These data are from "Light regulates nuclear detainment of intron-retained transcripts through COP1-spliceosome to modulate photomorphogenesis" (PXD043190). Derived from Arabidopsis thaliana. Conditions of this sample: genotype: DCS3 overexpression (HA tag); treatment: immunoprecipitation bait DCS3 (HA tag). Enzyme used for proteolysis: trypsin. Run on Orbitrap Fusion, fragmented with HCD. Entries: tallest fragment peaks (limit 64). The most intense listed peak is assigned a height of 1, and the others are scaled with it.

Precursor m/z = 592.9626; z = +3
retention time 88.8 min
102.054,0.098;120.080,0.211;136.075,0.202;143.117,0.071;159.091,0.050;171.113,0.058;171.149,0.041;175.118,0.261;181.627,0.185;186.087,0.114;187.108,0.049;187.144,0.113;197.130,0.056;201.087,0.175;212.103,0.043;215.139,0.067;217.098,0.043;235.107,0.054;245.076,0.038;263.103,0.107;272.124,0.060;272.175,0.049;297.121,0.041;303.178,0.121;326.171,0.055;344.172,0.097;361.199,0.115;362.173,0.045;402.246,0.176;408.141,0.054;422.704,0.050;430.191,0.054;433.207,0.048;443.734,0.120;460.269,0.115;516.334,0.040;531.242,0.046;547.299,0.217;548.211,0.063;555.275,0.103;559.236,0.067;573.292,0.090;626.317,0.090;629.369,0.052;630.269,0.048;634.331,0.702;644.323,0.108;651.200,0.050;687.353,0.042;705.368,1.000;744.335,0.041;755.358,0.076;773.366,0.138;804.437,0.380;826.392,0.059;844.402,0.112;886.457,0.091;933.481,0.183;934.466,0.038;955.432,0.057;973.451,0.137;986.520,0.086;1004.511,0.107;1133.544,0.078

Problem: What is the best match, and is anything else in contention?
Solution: LTEASAAEAEVASSVWR (near certain, 99%)

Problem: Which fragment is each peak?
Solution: 175.118 is y1; 361.199 is y2; 460.269 is y3; 547.299 is y4; 634.331 is y5; 705.368 is y6; 804.437 is y7; 933.481 is y8; 1004.511 is y9; 1133.544 is y10; 215.139 is b2; 573.292 is b6; 644.323 is b7; 773.366 is b8; 844.402 is b9; 973.451 is b10; 344.172 is y2-NH3; 687.353 is y6-H2O; 986.520 is y9-H2O; 197.130 is b2-H2O; 326.171 is b3-H2O; 555.275 is b6-H2O; 626.317 is b7-H2O; 755.358 is b8-H2O; 826.392 is b9-H2O; 955.432 is b10-H2O; 187.144 is a2; 143.117 is internal-VA-CO; 171.113 is internal-VA; 187.108 is internal-SV; 201.087 is internal-EA; 272.124 is internal-AAE; 102.054 is E immonium; 159.091 is W immonium

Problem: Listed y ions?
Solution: y1, y2, y3, y4, y5, y6, y7, y8, y9 and y10.